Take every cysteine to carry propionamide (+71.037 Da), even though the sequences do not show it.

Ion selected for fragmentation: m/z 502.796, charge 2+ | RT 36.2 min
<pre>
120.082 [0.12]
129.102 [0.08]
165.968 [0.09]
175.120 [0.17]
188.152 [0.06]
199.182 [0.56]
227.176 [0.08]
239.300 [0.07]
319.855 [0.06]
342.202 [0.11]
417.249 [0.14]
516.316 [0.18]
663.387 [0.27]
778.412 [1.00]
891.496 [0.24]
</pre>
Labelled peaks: {"175.120": "y1 +R", "417.249": "y3 +LE", "516.316": "y4 +V", "663.387": "y5 +F", "778.412": "y6 +D", "891.496": "y7 +L", "227.176": "b2 +LL", "342.202": "b3 +D", "199.182": "a2", "120.082": "F immonium"}
Potential peptides:
1. LLDFVLER (tentative, 50%)
2. LIDFVIER (tentative, 50%)
Precursor neutral mass: 1003.577 Da

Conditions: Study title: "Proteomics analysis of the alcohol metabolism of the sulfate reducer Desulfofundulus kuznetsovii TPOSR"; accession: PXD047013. Origin (species): Desulfofundulus sp. TPOSR. Sample details: strain: TPOSR (DSM 110707); genome: GCF_011393055.1; material: cells; treatment: lactate (20 mM) as electron donor; time: mid-exponential phase. The digesting enzyme was trypsin. Fragmentation was carried out by HCD, with Orbitrap Exploris 480 as the instrument.